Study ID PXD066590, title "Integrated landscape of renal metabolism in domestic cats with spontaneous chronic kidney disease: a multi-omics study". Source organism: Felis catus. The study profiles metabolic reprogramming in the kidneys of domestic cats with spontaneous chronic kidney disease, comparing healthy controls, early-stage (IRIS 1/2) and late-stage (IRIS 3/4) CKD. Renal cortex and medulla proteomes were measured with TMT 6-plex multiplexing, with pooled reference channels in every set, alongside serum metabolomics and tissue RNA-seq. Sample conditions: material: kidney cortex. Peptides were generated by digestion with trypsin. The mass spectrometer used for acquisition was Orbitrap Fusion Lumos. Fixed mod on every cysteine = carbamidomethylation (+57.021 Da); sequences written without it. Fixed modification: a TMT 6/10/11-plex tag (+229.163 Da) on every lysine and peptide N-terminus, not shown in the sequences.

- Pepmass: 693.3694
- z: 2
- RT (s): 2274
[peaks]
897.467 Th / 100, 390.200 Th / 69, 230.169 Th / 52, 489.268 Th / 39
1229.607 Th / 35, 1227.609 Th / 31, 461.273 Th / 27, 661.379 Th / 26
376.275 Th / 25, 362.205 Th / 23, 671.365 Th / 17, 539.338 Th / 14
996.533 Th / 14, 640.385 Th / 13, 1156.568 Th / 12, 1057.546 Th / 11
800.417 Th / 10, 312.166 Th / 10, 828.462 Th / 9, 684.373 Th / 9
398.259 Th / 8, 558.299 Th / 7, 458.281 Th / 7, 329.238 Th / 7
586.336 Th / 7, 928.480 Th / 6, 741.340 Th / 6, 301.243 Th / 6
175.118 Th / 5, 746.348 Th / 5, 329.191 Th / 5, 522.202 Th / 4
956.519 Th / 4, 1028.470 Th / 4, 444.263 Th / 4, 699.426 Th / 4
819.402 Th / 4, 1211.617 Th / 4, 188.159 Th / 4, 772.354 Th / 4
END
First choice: CVPCTYK
Certainty: confident, 99%
Elemental formula: C55[13C]8H102N12[15N]2O16S2
Calculated monoisotopic mass: 1384.7249 Da
Explained intensity: 61%
Backbone bonds with an ion: 6 of 6
Source protein: 1-acylglycerol-3-phosphate O-acyltransferase ABHD5 (ABHD5, A0ABI7WDM3)
Taxon: Felis catus
Identified fragments:
tag ion 230.169
a1+ 362.205
y1+ 376.275
b1+ 390.200
a2+ 461.273
b2+ 489.268
int. PCTY 522.202
y2+ 539.338
y3+ 640.385
b4+ 746.348
y4+ 800.417
y5+ 897.467
y6+ 996.533